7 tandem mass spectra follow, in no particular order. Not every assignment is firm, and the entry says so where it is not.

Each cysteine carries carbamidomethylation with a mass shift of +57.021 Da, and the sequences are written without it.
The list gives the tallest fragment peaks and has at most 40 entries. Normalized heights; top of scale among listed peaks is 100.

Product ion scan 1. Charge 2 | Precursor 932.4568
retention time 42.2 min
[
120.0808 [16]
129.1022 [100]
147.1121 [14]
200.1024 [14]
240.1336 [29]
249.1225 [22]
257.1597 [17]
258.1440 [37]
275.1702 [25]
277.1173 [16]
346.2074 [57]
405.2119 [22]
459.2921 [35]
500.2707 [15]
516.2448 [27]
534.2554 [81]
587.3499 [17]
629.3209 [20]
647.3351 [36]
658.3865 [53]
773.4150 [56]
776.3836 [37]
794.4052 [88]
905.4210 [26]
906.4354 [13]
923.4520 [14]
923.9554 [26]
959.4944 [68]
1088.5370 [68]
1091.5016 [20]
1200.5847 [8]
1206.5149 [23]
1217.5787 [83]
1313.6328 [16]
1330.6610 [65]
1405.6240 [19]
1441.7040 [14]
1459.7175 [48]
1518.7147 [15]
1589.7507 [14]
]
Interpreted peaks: 120.0808 immonium F, 129.1022 y1-H2O, 147.1121 y1, 200.1024 int. AQ, 249.1225 a2, 257.1597 y2-H2O, 258.1440 y2-NH3, 275.1702 y2, 277.1173 b2, 346.2074 y3, 405.2119 b3, 459.2921 y4, 500.2707 int. EKEL, 516.2448 b4-H2O, 534.2554 b4, 587.3499 y5, 629.3209 b5-H2O, 647.3351 b5, 658.3865 y6, 773.4150 y7, 776.3836 b6, 794.4052 y13²⁺, 905.4210 b7, 923.4520 prec-H2O²⁺, 923.9554 prec-NH3²⁺, 959.4944 y8, 1088.5370 y9, 1091.5016 b8, 1206.5149 b9, 1217.5787 y10, 1313.6328 y11-NH3, 1330.6610 y11, 1405.6240 b11, 1441.7040 y12-H2O, 1459.7175 y12, 1518.7147 b12, 1589.7507 b13
Hits: {"FEKELEEWDAQLAQK": "high, 99%"}

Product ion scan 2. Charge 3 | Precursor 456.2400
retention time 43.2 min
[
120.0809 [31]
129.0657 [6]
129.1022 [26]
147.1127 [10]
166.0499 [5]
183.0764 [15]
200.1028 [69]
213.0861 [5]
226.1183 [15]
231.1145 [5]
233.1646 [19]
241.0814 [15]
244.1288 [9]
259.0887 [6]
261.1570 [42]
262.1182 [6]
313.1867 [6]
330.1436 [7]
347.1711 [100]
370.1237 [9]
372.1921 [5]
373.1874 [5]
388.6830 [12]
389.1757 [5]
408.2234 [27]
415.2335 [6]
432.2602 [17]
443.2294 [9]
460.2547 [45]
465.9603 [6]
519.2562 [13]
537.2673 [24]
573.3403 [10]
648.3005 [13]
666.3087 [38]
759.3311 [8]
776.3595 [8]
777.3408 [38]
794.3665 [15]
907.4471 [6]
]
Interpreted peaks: 120.0809 immonium F, 129.1022 y1-H2O, 147.1127 y1, 183.0764 b2-NH3, 200.1028 b2, 244.1288 y2-NH3, 261.1570 y2, 262.1182 int. FN, 330.1436 b3-NH3, 347.1711 b3, 388.6830 y6-H2O²⁺, 389.1757 y6-NH3²⁺, 408.2234 y3, 432.2602 a4, 443.2294 b4-NH3, 460.2547 b4, 519.2562 y4-H2O, 537.2673 y4, 573.3403 b5, 648.3005 y5-H2O, 666.3087 y5, 776.3595 y6-H2O, 777.3408 y6-NH3, 794.3665 y6, 907.4471 y7
Hits: {"AQFLIQEEFNK": "high, 99%"}

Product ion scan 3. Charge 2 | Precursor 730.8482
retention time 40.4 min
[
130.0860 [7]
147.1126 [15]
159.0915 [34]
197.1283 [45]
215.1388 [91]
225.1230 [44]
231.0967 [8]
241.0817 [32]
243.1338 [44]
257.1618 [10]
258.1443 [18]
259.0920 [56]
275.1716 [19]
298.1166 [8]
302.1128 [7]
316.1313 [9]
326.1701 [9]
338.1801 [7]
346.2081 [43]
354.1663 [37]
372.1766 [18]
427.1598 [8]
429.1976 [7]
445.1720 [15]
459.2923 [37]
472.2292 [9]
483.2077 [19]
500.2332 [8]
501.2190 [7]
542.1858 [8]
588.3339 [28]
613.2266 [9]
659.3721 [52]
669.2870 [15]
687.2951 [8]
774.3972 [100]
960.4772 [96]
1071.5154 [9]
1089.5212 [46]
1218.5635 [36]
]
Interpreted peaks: 130.0860 y1-NH3, 147.1126 y1, 159.0915 immonium W, 215.1388 a2, 225.1230 b2-H2O, 231.0967 int. EE-CO, 241.0817 int. EE-H2O, 243.1338 b2, 257.1618 y2-H2O, 258.1443 y2-NH3, 259.0920 int. EE, 275.1716 y2, 298.1166 int. EW-H2O, 302.1128 int. WD, 316.1313 int. EW, 346.2081 y3, 354.1663 b3-H2O, 372.1766 b3, 427.1598 int. EEW-H2O, 429.1976 int. DAQ(+0.98)L, 445.1720 int. EEW, 459.2923 y4, 472.2292 y8-NH3²⁺, 483.2077 b4-H2O, 501.2190 b4, 588.3339 y5, 659.3721 y6, 669.2870 b5-H2O, 687.2951 b5, 774.3972 y7, 960.4772 y8, 1071.5154 y9-H2O, 1089.5212 y9, 1218.5635 y10
Hits: {"ELEEWDAQ(+0.98)LAQK": "high, 99%"}

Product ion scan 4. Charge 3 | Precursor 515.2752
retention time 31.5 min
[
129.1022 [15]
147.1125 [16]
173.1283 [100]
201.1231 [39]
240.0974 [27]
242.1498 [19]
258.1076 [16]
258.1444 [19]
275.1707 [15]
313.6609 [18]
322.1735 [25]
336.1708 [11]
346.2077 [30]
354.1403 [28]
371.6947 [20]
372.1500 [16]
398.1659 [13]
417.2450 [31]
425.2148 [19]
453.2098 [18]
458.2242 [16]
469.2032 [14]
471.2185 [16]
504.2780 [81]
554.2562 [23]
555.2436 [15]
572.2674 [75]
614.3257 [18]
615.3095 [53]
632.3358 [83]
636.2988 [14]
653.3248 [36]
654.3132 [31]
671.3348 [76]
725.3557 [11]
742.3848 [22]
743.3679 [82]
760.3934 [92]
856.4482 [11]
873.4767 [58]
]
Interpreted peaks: 129.1022 y1-H2O, 147.1125 y1, 173.1283 a2, 201.1231 b2, 240.0974 int. EQ-H2O, 242.1498 int. LQ, 258.1076 int. EQ, 258.1444 y2-NH3, 275.1707 y2, 346.2077 y3, 354.1403 int. EQN-H2O, 371.6947 y7-H2O²⁺, 372.1500 int. EQN, 417.2450 y4, 458.2242 b4, 471.2185 int. VEQN, 504.2780 y5, 554.2562 b5-H2O, 555.2436 b5-NH3, 572.2674 b5, 614.3257 y6-H2O, 615.3095 y6-NH3, 632.3358 y6, 653.3248 b6-H2O, 654.3132 b6-NH3, 671.3348 b6, 742.3848 y7-H2O, 743.3679 y7-NH3, 760.3934 y7, 856.4482 y8-NH3, 873.4767 y8
Hits: {"TVEQNVLQQSAAQK": "high, 99%"}

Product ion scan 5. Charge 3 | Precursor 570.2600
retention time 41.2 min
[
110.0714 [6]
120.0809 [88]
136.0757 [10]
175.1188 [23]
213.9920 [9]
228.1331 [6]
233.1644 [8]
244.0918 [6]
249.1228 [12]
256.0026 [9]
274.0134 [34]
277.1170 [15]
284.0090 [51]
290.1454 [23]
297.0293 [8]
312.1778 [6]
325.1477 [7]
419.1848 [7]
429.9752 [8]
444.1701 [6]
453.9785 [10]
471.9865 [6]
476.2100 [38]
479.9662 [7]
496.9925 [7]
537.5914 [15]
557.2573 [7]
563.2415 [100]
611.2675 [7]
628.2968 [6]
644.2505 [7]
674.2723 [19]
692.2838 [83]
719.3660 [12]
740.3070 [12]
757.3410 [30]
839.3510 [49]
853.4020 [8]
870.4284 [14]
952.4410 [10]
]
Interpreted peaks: 120.0809 immonium F, 175.1188 y1, 228.1331 b2, 244.0918 int. NE, 249.1228 int. FE-CO, 277.1170 int. FE, 290.1454 y2, 419.1848 y3, 444.1701 int. NEQ(+0.98)A, 476.2100 y4, 557.2573 b5, 563.2415 y5, 611.2675 b6-NH3, 628.2968 b6, 674.2723 y6-H2O, 692.2838 y6, 740.3070 b7-NH3, 757.3410 b7, 839.3510 y7, 853.4020 b8-NH3, 870.4284 b8, 952.4410 y8
Hits: {"LNEQ(+0.98)AAELFESGEDR": "medium, 75%", "LN(+0.98)EQAAELFESGEDR": "very low, 20%"}
Localization is not certain.

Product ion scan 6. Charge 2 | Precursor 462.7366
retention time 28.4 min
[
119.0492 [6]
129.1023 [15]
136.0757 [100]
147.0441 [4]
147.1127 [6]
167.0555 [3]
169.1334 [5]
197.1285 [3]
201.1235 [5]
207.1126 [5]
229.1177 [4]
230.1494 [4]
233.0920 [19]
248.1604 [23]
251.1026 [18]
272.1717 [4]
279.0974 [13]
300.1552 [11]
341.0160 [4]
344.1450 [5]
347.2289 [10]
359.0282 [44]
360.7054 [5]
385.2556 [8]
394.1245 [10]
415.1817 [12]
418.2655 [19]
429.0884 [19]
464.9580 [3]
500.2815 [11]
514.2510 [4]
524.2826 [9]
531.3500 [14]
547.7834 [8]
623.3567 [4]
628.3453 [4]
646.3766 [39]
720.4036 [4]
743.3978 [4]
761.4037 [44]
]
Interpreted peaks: 129.1023 y1-H2O, 136.0757 immonium Y, 147.1127 y1, 201.1235 y4-NH3²⁺, 229.1177 int. DI, 230.1494 y2-H2O, 248.1604 y2, 251.1026 a2, 279.0974 b2, 300.1552 int. DIA, 344.1450 int. N(+0.98)DI, 347.2289 y3, 394.1245 b3, 415.1817 int. N(+0.98)DIA, 418.2655 y4, 531.3500 y5, 646.3766 y6, 743.3978 y7-H2O, 761.4037 y7
Hits: {"YN(+0.98)DIAVTK": "high, 99%"}

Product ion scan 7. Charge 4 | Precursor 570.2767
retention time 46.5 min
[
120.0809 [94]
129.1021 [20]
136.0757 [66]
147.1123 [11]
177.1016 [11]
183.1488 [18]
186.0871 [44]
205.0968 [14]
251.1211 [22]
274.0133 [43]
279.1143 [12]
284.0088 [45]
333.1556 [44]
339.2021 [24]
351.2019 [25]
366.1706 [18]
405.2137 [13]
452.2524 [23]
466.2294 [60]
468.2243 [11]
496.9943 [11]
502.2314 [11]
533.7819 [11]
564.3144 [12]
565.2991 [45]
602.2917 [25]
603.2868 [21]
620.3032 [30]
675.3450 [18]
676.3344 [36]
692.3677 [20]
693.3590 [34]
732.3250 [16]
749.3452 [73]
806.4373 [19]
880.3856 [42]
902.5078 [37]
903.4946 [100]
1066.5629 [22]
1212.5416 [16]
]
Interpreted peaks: 120.0809 immonium F, 129.1021 y1-H2O, 136.0757 immonium Y, 147.1123 y1, 177.1016 int. FG-CO, 186.0871 int. GQ, 205.0968 int. FG, 251.1211 int. MF-CO, 279.1143 int. MF, 333.1556 int. FGQ, 339.2021 int. PLQ, 351.2019 y3, 366.1706 b6-H2O²⁺, 405.2137 b3, 452.2524 y8²⁺, 466.2294 y4, 502.2314 b4-NH3, 533.7819 y9²⁺, 565.2991 y5, 602.2917 b5-H2O, 620.3032 b5, 676.3344 y6-NH3, 693.3590 y6, 732.3250 b6-NH3, 749.3452 b6, 806.4373 y7, 880.3856 b7, 903.4946 y8, 1066.5629 y9, 1212.5416 b10
Hits: {"KFENTEMFGQYPLQVN(+0.98)GFK": "high, 99%"}

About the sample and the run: Organism(s): Homo sapiens. Protein cleavage by trypsin. The experiment used HCD for fragmentation.